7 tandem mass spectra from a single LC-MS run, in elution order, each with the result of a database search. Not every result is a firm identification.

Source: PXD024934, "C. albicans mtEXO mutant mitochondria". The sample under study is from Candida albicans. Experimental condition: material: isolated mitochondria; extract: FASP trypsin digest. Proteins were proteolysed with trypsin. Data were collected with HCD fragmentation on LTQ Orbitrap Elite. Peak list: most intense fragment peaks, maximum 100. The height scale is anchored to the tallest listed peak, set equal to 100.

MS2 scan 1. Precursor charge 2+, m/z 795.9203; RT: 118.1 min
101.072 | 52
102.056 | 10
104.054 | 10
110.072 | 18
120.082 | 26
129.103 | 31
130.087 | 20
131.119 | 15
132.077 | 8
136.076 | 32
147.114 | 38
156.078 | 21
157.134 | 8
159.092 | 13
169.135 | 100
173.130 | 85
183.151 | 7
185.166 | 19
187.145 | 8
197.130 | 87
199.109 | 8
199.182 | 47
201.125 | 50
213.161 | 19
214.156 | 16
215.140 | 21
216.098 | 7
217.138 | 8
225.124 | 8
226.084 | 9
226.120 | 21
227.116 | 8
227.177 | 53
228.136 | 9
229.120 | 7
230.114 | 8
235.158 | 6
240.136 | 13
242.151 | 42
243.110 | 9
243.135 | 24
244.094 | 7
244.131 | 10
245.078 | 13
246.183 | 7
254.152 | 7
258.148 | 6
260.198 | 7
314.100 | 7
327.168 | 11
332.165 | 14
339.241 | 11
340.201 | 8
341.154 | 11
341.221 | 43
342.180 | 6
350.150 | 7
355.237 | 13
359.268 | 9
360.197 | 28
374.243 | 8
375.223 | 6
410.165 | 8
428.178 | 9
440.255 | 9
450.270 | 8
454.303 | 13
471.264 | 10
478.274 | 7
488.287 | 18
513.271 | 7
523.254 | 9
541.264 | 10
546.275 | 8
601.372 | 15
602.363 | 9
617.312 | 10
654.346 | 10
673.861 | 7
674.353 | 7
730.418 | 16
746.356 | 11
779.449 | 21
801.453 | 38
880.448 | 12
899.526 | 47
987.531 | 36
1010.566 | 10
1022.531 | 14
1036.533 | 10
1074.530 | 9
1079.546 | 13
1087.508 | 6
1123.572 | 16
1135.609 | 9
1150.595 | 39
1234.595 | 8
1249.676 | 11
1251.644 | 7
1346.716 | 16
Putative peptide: GSVPVYWAEINNLK as its M+1 isotope
ID confidence: fairly confident
Elemental formula: C74H112N18O21
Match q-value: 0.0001
Marked peaks:
y1	147.114
y2	260.198
y3	374.243
y4	488.287
y5	601.372
y6	730.418
y7	801.453
y8	987.531
y9	1150.595
y10	1249.676
y11	1346.716
y11(2+)	673.861
b3	244.131
b5	440.255
y1-18	129.103
y1-17	130.087
y4-17	471.264
b3-18	226.120
int(INN)	342.180
int(PVY)	360.197
int(PVYW)	546.275
int(PVYWA)	617.312
int(PVYWAE)	746.356
imm E	102.056
imm Y	136.076
imm W	159.092

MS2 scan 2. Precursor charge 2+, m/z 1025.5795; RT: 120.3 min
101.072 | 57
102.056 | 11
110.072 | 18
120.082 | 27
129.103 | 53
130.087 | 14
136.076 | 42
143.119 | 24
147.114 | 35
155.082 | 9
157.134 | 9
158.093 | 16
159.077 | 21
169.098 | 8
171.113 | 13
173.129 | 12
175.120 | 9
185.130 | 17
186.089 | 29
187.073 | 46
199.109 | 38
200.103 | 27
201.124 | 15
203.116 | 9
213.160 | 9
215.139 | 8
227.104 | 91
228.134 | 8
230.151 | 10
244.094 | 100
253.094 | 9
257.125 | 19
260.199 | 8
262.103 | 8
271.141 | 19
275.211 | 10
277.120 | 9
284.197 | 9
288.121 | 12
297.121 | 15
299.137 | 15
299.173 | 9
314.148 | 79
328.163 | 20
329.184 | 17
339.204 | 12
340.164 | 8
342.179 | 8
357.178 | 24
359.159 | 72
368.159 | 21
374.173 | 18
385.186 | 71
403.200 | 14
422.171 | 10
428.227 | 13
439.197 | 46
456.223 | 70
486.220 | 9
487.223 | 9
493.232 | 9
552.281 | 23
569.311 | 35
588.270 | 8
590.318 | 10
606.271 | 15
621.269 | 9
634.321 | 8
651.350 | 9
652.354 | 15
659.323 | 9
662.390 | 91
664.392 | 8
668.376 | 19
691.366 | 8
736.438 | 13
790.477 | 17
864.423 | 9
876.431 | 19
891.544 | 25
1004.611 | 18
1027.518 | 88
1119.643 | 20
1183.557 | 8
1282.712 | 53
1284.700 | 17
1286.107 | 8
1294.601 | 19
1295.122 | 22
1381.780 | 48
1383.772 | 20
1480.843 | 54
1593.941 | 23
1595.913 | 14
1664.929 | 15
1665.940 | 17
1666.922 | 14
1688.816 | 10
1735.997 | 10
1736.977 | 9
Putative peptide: NAQAAIVVYDITKPASFIK as its M+1 isotope
ID confidence: confident
Elemental formula: C95H153N23O27
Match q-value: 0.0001
Marked peaks:
y1	147.114
y2	260.199
y6	662.390
y7	790.477
y8	891.544
y9	1004.611
y10	1119.643
y11	1282.712
y12	1381.780
y13	1480.843
y14	1593.941
y16	1735.997
b2	186.089
b3	314.148
b4	385.186
b5	456.223
b6	569.311
b7	668.376
y1-18	129.103
y1-17	130.087
b3-17	297.121
b4-17	368.159
b5-17	439.197
b6-17	552.281
b7-17	651.350
b10-18	1027.518
a2	158.093
a5	428.227
int(AI-28)	157.134
int(AS)	159.077
int(PA)	169.098
int(AI)	185.130
int(AQ)	200.103
int(IV)	213.160
int(IT)	215.139
int(TK)	230.151
int(AQA)	271.141
int(AIV)	284.197
int(AQAA)	342.179
int(PASF)	403.200
int(YDIT)	493.232
imm Q	101.072
imm F	120.082
imm Y	136.076
b7-17 M+1	652.354

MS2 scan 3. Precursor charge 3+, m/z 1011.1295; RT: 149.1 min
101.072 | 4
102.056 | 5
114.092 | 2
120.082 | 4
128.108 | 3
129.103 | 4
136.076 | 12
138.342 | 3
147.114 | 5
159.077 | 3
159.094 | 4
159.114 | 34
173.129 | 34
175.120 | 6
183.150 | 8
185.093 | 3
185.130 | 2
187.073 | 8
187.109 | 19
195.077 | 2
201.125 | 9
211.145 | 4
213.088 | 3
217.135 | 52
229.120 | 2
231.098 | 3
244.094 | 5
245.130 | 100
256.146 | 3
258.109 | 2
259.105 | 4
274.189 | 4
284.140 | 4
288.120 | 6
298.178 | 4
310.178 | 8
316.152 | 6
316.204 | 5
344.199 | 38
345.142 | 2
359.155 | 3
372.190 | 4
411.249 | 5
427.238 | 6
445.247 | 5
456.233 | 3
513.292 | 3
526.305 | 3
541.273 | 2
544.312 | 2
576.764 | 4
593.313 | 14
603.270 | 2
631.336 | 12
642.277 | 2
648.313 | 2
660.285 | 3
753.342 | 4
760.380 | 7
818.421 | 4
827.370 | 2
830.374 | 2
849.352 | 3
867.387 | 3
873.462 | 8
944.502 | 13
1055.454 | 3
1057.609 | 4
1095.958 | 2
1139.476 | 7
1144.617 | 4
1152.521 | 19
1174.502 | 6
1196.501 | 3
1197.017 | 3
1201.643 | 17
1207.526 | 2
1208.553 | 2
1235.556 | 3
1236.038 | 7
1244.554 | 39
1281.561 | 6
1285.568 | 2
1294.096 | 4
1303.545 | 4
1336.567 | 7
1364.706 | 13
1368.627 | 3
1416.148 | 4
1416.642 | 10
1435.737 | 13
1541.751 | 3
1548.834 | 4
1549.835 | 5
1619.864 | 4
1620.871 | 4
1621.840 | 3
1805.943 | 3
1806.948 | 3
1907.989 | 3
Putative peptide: TVPFVPISGWNGDNMIEPSTNC[+57.0215]PWYK with a sodium ion in place of a proton (+21.982 Da); the site is not settled
ID confidence: fairly confident
Marked peaks:
y1	147.114
y2	310.178
y4	593.313
y5	753.342
y6	867.387
y9	1152.521
y9(2+)	576.764
y10	1303.545
y11	1416.642
y18(2+)	1095.958
y19(2+)	1139.476
y21(2+)	1244.554
y24(2+)	1416.148
b2	201.125
b3	298.178
b4	445.247
b5	544.312
y1-18	129.103
y21-17(2+)	1236.038
y22-17(2+)	1285.568
b4-18	427.238
b5-18	526.305
a2	173.129
int(VPF)	344.199
imm F	120.082
imm Y	136.076
imm W	159.094

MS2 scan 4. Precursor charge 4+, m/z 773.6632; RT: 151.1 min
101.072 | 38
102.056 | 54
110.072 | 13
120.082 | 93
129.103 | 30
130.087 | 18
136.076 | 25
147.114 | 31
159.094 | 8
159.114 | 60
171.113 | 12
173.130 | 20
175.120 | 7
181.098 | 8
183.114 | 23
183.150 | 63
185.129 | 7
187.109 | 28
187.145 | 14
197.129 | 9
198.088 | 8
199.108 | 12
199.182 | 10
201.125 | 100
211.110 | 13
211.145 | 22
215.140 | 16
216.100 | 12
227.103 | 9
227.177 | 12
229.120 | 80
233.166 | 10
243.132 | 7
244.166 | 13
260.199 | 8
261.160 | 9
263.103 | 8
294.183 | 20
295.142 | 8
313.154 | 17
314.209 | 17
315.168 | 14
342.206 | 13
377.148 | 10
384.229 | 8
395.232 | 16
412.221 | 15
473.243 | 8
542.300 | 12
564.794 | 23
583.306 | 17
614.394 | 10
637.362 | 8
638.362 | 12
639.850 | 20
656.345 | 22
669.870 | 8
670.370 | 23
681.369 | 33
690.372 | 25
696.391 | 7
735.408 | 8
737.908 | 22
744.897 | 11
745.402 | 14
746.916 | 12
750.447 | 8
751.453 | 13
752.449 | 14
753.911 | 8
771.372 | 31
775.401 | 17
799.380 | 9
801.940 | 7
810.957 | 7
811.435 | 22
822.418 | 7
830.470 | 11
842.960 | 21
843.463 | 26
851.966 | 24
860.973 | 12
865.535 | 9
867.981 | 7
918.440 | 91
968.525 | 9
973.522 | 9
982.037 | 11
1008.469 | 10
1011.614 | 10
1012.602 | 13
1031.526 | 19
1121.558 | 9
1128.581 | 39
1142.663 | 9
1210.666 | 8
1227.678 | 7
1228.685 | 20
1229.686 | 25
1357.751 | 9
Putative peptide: EVLPTNVKPLHYDLTIEPIFDNFTFK as its M+1 isotope
ID confidence: confident
Elemental formula: C147H220N32O41
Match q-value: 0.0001
Marked peaks:
y1	147.114
y2	294.183
y3	395.232
y4	542.300
y5	656.345
y6	771.372
y7	918.440
y8	1031.526
y9	1128.581
y9(2+)	564.794
b2	229.120
b3	342.206
b12(2+)	696.391
b13(2+)	753.911
b15(2+)	860.973
b17(2+)	982.037
y1-18	129.103
y1-17	130.087
b2-18	211.110
b7-18	735.408
b13-18(2+)	744.897
b14-17(2+)	801.940
b15-18(2+)	851.966
b17-17(2+)	973.522
a1	102.056
a2	201.125
a3	314.209
int(PT-28)	171.113
int(PT-18)	181.098
int(LP-28)	183.150
int(LT-28)	187.145
int(LT-18)	197.129
int(TN-18)	198.088
int(PT)	199.108
int(LP)	211.145
int(LT)	215.140
int(TN)	216.100
int(EP)	227.103
int(IF-28)	233.166
int(IF)	261.160
int(FD)	263.103
int(PTN-18)	295.142
int(PTN)	313.154
int(TNV)	315.168
int(FDN)	377.148
int(PTNV)	412.221
int(PIFD)	473.243
imm H	110.072
imm F	120.082
imm Y	136.076
b13-18(2+) M+1	745.402

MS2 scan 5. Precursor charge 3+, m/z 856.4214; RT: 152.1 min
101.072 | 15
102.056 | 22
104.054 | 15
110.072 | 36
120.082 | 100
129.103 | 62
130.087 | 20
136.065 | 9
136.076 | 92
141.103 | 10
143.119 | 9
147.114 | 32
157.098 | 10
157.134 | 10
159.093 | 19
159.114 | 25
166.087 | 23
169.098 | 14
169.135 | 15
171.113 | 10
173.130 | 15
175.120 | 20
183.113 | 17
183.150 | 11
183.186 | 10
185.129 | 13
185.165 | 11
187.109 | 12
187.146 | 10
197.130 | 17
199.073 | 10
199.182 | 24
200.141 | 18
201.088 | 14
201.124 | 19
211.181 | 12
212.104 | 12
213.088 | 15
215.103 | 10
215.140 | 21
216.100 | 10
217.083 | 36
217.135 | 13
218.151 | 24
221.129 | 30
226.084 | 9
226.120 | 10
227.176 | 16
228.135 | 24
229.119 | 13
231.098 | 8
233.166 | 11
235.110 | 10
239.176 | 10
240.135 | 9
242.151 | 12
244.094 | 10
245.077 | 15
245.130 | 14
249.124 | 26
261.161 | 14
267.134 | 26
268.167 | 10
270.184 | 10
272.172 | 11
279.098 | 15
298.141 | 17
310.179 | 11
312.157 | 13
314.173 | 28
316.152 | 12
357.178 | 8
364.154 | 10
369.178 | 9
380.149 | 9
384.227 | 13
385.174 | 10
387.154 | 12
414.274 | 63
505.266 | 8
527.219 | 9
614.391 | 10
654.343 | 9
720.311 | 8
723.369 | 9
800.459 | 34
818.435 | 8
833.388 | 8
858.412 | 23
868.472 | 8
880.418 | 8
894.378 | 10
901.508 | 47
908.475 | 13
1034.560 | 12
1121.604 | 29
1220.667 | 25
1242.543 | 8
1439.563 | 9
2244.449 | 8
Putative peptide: LFDC[+57.0215]MNLETDEALLTGESLPVAK as its M+1 isotope
ID confidence: fairly confident
Elemental formula: C111H180N26O39S2
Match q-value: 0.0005
Marked peaks:
y1	147.114
y2	218.151
y3(2+)	159.114
y4	414.274
y6	614.391
y8	800.459
y9	901.508
b2	261.161
b7	894.378
y1-18	129.103
y1-17	130.087
y2-18	200.141
y2-17	201.124
a2	233.166
int(PVA)	268.167
int(EAL)	314.173
int(NLE)	357.178
imm E	102.056
imm M	104.054
imm F	120.082

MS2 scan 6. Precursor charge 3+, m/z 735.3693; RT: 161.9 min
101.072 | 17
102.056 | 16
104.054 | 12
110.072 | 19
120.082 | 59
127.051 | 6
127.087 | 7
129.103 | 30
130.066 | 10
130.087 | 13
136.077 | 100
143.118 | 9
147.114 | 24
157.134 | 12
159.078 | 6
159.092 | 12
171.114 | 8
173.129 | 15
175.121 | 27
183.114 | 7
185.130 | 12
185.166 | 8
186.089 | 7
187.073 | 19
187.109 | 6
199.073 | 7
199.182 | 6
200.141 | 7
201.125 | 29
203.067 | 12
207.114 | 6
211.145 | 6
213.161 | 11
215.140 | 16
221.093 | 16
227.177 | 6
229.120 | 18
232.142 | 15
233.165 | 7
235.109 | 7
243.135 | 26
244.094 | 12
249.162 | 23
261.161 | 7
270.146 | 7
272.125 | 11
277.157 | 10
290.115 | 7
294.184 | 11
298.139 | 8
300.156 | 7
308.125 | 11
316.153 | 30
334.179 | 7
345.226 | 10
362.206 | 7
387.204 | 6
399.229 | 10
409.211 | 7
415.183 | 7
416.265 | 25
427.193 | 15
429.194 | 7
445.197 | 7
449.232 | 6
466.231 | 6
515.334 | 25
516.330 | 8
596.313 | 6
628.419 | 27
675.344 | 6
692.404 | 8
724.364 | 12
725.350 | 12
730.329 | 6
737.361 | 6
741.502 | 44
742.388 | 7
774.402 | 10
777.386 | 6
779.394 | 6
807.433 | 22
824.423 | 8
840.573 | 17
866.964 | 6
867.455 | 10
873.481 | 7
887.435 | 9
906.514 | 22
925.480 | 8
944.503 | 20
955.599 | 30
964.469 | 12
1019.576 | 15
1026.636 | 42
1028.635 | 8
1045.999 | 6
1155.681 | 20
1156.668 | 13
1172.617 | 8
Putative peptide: IYGLNNIQAEELVEFSSGAK with a sodium ion in place of a proton (+21.982 Da); the site is not settled
ID confidence: leaning
Marked peaks:
y1	147.114
y4	362.206
y5	449.232
y6	596.313
y7	725.350
y8	824.423
y18(2+)	964.469
y19(2+)	1045.999
b2	277.157
b3	334.179
b6	675.344
y1-18	129.103
y1-17	130.087
y2-18	200.141
y2-17	201.125
a2	249.162
imm Q	101.072
imm E	102.056
imm F	120.082
imm Y	136.077

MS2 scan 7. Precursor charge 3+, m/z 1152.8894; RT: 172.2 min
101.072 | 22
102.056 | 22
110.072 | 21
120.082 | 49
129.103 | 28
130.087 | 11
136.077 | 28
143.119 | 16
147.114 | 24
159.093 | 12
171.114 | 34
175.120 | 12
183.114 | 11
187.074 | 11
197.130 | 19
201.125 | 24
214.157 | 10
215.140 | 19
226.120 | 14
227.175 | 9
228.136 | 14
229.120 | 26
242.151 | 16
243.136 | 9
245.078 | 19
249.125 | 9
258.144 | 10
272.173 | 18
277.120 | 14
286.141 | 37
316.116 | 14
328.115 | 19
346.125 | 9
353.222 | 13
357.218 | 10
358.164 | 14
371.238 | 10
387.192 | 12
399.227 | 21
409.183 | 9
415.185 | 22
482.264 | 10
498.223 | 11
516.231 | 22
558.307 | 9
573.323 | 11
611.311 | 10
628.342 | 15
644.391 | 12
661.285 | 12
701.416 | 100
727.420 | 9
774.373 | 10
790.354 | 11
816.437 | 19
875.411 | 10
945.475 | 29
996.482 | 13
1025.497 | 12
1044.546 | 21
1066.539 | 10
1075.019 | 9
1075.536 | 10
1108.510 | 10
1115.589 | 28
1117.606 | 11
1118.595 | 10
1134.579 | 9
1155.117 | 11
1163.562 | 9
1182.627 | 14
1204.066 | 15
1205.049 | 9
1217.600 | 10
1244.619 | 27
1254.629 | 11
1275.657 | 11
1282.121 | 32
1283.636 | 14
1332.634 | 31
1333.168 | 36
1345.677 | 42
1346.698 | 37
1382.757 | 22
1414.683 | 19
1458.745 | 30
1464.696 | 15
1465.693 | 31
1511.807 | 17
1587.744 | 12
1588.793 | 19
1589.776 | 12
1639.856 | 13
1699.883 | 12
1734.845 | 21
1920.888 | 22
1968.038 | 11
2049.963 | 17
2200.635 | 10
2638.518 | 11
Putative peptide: LGLDETYTGVEEVEGEFELTEAVEDGPRPFK as its M+1 isotope
ID confidence: confident
Elemental formula: C153H231N35O56
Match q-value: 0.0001
Marked peaks:
y1	147.114
y5	644.391
y6	701.416
y7	816.437
y8	945.475
y9	1044.546
y10	1115.589
y10(2+)	558.307
y11	1244.619
y12	1345.677
y13	1458.745
y15	1734.845
y18	2049.963
y18(2+)	1025.497
y19(2+)	1075.019
y21(2+)	1204.066
y23(2+)	1282.121
y24(2+)	1332.634
y26(2+)	1464.696
b2	171.114
b4	399.227
y1-18	129.103
y1-17	130.087
b6-18	611.311
b7-18	774.373
b8-18	875.411
a2	143.119
int(TGV)	258.144
int(GLD)	286.141
int(EGE)	316.116
int(DET-18)	328.115
int(DET)	346.125
int(LDE)	358.164
int(GLDE)	415.185
imm E	102.056
imm F	120.082
imm Y	136.077